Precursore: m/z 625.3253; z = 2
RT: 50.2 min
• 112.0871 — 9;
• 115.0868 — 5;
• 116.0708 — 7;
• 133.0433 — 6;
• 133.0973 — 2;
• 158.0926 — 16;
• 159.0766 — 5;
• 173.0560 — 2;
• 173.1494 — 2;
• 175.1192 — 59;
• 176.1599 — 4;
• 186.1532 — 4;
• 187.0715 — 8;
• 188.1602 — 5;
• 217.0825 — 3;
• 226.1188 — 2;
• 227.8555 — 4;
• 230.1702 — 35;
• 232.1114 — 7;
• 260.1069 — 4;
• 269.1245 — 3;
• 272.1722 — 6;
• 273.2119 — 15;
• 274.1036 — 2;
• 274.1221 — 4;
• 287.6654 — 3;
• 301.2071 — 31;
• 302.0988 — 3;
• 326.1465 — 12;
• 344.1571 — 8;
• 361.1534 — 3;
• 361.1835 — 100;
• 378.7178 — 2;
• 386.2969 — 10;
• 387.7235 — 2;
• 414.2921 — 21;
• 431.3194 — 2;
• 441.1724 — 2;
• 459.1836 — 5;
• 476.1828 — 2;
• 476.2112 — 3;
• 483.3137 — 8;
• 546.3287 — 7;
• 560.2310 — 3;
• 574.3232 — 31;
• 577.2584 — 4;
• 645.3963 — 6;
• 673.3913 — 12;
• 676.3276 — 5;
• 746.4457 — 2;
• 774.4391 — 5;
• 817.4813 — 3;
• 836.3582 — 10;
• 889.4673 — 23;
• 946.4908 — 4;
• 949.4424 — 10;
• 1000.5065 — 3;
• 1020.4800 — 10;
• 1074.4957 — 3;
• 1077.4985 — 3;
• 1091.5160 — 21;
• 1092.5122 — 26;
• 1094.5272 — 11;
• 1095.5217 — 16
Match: [TMT6plex]-AIC[Carbamidomethyl]VTDGER - near certain, 99%
Chemical formula: C48[13C]4H89N14[15N]O18S; Calculated mass: 1248.6335 Da; Mass error: +2.0 ppm; Intensity explained: 74%; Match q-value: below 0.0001; Protein's organism: Drosophila melanogaster; Precursor neutral mass: 1248.636 Da; Stretches of unproven order: none
Interpreted peaks:
y3+ 361.1835
y1+ 175.1192
cleaved tag 230.1702
b3+ 574.3232
b1+ 301.2071
b6+ 889.4673
b2+ 414.2921
y1-NH3+ 158.0926
a1+ 273.2119
b4+ 673.3913
y7+ 836.3582
a2+ 386.2969
y8+ 949.4424
Imm-R-NH3 112.0871
y3-NH3+ 344.1571
internal GE 187.0715
a3+ 546.3287
internal C[Carbamidomethyl]V-CO 232.1114
Imm-C(cam) 133.0433
a4+ 645.3963
y4-NH3+ 459.1836
b5+ 774.4391
y6+ 676.3276
internal GE-CO 159.0766
b7+ 946.4908
internal C[Carbamidomethyl]V 260.1069
internal IC[Carbamidomethyl] 274.1221
y5+ 577.2584
internal C[Carbamidomethyl]VT 361.1534
y5-NH3+ 560.2310
y4+ 476.2112
internal TD 217.0825
internal DGE 302.0988
internal C[Carbamidomethyl]VTD 476.1828
a5+ 746.4457
internal DG 173.0560
internal TDG 274.1036

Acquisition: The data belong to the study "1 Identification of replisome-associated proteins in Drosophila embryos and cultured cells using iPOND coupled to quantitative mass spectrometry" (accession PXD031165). Source organism: Drosophila melanogaster. iPOND (isolation of proteins on nascent DNA) coupled to TMT quantitative proteomics was used to identify replication fork-associated proteins in post-MZT Drosophila embryos and cultured S2 cells. EdU pulse-labelled samples were compared with thymidine chase controls across biological replicates multiplexed in one TMT experiment per system. Enzyme used for proteolysis: trypsin. The fragments were produced by HCD.